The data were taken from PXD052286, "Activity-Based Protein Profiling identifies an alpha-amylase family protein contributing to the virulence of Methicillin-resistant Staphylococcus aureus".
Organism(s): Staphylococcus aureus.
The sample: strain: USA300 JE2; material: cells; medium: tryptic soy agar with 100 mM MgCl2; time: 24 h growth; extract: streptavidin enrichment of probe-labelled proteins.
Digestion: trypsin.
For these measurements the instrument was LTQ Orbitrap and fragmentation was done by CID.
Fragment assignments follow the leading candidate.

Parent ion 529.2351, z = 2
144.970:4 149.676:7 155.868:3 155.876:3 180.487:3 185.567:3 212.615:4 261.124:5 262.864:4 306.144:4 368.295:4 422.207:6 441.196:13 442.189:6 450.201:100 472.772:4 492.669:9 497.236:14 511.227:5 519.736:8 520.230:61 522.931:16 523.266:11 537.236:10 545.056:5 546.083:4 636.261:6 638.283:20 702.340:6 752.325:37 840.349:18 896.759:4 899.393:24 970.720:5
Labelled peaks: b3 306.144, y3 422.207, y7-H2O^2+ 441.196, y7^2+ 450.201, parent-CH4SO^2+ 497.236, parent-H2O^2+ 520.230, y4 537.236, b6 636.261, y5 638.283, y6 752.325, y7 899.393
Sequence: SAFNTDQM(ox)K (99%)
PTMs: oxidation on M8
Molecular formula: C43H68N12O17S
Precursor mass error: +1.0 ppm
Intensity explained: 68%
Cleavages seen: 5 of 8
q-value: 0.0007
Observed mass: 1056.456 Da
Stretches of unproven order: S1-A2, Q7-K9